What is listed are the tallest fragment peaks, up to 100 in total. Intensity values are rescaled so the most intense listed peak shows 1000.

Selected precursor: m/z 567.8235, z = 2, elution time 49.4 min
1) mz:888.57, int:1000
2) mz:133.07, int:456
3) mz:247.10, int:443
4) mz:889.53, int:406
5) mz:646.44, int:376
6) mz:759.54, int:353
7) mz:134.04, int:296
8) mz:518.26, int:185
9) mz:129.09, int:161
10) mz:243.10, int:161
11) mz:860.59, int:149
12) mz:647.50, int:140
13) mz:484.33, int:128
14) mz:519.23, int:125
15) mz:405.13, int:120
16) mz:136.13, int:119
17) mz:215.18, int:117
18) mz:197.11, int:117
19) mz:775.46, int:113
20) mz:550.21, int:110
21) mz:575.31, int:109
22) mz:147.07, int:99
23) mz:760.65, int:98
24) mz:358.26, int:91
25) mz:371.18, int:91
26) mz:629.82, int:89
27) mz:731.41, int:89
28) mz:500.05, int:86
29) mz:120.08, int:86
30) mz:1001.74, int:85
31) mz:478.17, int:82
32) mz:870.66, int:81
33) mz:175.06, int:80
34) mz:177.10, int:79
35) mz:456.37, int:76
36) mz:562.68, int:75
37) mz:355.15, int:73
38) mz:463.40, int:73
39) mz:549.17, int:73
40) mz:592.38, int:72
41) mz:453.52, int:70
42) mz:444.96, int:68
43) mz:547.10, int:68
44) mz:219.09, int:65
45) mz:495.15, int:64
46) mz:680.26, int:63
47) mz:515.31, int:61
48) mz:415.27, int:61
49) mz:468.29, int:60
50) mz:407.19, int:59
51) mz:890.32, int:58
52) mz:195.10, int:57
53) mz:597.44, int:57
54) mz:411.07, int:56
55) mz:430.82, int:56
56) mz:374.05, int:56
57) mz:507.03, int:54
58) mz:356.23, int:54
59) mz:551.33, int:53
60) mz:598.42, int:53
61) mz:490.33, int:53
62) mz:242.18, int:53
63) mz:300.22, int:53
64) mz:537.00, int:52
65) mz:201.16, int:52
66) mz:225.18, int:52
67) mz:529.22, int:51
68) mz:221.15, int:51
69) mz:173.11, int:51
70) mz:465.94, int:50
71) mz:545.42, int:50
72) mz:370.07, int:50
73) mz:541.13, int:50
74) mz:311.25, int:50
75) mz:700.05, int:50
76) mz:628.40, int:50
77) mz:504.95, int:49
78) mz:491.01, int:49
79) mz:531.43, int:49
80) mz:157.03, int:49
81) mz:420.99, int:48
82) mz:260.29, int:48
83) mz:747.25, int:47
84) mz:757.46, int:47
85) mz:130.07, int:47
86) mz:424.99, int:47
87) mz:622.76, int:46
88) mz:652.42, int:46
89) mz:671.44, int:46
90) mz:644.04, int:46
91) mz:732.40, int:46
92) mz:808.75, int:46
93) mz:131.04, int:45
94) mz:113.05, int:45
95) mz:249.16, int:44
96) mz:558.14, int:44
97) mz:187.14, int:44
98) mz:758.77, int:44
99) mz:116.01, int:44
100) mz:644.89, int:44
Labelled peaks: 247.10 = y2, 405.13 = b3, 518.26 = b4, 575.31 = b5, 646.44 = b6, 759.54 = b7, 888.57 = b8, 1001.74 = b9, 116.01 = y1-H2O, 358.26 = y3-H2O, 628.40 = b6-H2O, 490.33 = a4, 136.13 = Y immonium, 647.50 = b6+i, 760.65 = b7+i, 889.53 = b8+i
Rank 1: KYLLGALELD (98%)
Mods: none
Calculated monoisotopic mass: 1133.6332 Da
Precursor error: -0.7 ppm
Matched intensity: 37%
Bonds covered: 7 of 9
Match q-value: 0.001
Source protein: cellulase (Ccel_1648, B8I2K6)
Taxon: Ruminiclostridium cellulolyticum
Measured neutral mass: 1133.632 Da
Residues the ladder does not order: K1-L3

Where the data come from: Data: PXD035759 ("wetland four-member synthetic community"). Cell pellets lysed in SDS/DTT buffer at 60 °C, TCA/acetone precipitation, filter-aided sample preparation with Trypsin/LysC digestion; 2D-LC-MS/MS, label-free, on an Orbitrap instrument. Sample details: organism: Ruminiclostridium cellulolyticum + Desulfovibrio vulgaris + Methanospirillum hungatei + Methanosaeta concilii; strain: H10 + Hildenborough + JF-1 + GP6; material: cells (quad-culture cell pellet); medium: modified VM medium with 10 g/L cellulose. Digestion enzyme: trypsin. Peptides were fragmented with HCD and the spectra were recorded on LTQ Orbitrap Elite. Fragment tolerance: 0.5 m/z.